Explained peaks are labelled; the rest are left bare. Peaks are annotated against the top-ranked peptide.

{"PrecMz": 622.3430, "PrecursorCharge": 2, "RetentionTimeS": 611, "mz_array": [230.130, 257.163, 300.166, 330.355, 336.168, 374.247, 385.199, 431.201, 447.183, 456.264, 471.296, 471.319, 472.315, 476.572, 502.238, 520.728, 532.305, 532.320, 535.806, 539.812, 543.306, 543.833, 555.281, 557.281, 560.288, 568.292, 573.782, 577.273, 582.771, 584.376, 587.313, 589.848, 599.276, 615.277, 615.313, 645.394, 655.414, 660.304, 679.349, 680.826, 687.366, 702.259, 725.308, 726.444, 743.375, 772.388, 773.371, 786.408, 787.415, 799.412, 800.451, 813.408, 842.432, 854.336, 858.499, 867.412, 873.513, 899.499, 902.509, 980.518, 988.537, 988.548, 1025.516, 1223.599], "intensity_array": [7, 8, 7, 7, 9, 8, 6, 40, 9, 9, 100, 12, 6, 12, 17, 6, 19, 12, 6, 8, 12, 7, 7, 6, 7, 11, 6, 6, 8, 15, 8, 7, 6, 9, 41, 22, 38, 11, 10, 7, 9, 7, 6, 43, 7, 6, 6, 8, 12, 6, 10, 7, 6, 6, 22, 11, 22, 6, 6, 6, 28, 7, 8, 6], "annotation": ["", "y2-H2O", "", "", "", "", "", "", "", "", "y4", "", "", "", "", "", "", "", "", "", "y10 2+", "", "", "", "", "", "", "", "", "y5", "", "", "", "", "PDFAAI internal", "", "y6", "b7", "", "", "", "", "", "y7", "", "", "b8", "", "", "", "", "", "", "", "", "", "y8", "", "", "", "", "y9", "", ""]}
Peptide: ASPDFAAIPVQK
Probability correct: 0.99
Not ruled out: none
Modified residues: none
Formula: C57H90N14O17
Error: +8.5 ppm
Intensity explained: 37%
Neutral mass: 1242.671 Da

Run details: The peptides come from proteins digested with trypsin.